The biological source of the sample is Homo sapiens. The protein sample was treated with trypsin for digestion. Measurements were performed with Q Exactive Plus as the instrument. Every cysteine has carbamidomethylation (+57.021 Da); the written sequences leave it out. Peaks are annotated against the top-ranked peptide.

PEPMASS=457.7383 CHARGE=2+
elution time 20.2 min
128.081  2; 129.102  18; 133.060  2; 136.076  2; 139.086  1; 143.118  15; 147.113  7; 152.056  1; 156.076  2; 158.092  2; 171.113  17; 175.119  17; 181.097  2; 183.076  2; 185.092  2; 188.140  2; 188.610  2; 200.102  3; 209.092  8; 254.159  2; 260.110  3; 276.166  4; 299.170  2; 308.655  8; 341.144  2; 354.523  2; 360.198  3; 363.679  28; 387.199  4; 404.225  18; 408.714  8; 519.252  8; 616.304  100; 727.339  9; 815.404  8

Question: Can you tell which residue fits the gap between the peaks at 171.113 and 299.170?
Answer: The interval measures 128.057 and matches glutamine (Q), residue mass 128.059.

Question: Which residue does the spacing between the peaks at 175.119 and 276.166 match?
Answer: Difference 101.047, in line with threonine (T) (residue mass 101.048).

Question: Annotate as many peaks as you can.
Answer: y1 +R = 175.119, y2 +T = 276.166, y3 +Q = 404.225, y4 +D = 519.252, y5 +P = 616.304, y5 2+ = 308.655, y7 +AQ = 815.404, b2 +VA = 171.113, b3 +Q = 299.170, y1-NH3 = 158.092, y3-NH3 = 387.199, y6-NH3 = 727.339, y6-H2O 2+ = 363.679, a2 = 143.118, internal AQ = 200.102, internal QPD = 341.144

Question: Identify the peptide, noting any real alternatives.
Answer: VAQPDQTR
Confidence: very high
Other possibilities: -

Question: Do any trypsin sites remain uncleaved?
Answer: Missed sites: 0.

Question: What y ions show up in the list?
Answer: y1, y2, y3, y4, y5 and y7.

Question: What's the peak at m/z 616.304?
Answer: m/z 616.304 is assigned as y5, that is, the last 5 residues (PDQTR), charge 1+.

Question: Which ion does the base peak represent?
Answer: The ion y5 gives the peak at m/z 616.304; it corresponds to the last 5 residues (PDQTR), charge 1+.